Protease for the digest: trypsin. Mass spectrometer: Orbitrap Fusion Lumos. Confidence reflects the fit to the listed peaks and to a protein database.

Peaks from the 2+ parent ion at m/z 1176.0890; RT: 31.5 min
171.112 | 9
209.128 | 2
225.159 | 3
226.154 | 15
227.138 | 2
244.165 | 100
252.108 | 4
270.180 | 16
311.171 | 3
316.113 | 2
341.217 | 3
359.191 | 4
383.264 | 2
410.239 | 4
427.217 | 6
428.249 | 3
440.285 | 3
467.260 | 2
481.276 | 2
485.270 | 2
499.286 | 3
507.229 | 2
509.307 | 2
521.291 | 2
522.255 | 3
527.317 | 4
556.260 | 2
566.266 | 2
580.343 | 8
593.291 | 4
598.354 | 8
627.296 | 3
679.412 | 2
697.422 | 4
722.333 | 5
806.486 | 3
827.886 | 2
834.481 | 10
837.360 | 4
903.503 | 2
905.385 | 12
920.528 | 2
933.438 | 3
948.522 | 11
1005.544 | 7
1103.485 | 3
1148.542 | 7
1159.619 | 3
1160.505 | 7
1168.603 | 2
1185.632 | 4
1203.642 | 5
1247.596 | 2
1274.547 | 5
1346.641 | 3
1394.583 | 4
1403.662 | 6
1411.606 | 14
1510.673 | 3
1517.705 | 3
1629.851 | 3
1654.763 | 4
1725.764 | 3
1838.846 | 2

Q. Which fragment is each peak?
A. 244.165 y2; 359.191 y3; 522.255 y4; 593.291 y5; 722.333 y6; 837.360 y7; 1148.542 y10; 1346.641 y12; 1403.662 y13; 1517.705 y14; 1654.763 y15; 827.886 y15++; 171.112 b2; 270.180 b3; 383.264 b4; 440.285 b5; 527.317 b6; 598.354 b7; 697.422 b8; 834.481 b9; 948.522 b10; 1005.544 b11; 1203.642 b13; 1629.851 b17; 226.154 y2-H2O; 227.138 y2-NH3; 509.307 b6-H2O; 580.343 b7-H2O; 679.412 b8-H2O; 1185.632 b13-H2O; 806.486 a9; 920.528 a10; 252.108 internal HN; 316.113 internal DEA; 427.217 internal PTID; 556.260 internal PTIDE; 627.296 internal PTIDEA

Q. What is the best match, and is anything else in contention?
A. AVVLGSAVHNGPTPTIDEAYDPK
Certainty: high, 99%
Alternatives: none found

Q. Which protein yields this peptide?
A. arginine deiminase (Fjoh_0366, A5FN10), residues 15 to 37.

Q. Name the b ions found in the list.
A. b2, b3, b4, b5, b6, b7, b8, b9, b10, b11, b13 and b17.

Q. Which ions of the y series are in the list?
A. y2, y3, y4, y5, y6, y7, y10, y12, y13, y14 and y15.